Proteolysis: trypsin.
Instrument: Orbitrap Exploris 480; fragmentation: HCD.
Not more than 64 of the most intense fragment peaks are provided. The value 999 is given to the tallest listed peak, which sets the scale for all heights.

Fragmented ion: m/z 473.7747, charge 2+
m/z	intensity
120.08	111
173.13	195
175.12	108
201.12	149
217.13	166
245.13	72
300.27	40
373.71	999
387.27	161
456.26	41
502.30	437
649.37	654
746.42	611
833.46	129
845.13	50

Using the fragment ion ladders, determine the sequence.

The 2+ precursor at m/z 473.7747 corresponds to a neutral mass of 945.535 Da.

y ladder (C-terminus first), start = water + proton (19.018):
y1 175.12: +156.10 = R
y3 387.27: +212.15 = a gap, perhaps L/I + V
y4 502.30: +115.03 = D
y5 649.37: +147.07 = F
y6 746.42: +97.05 = P
y7 833.46: +87.04 = S
Final y -> MH+: 113.08 = L/I

That gives LSPFD(212.15 Da)R; these steps do not settle the rest. Read L as L or I.

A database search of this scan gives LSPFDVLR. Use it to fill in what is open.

The gap of 212.15 is VL, calculated 212.152.
Peptide mass: 945.528 Da (calculated).

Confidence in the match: firm
Peak identities: 120.08 [Imm-F]; 173.13 [a2]; 175.12 [y1]; 201.12 [b2]; 217.13 [int. PF-CO]; 245.13 [int. PF]; 373.71 [y6^2+]; 387.27 [y3]; 502.30 [y4]; 649.37 [y5]; 746.42 [y6]; 833.46 [y7]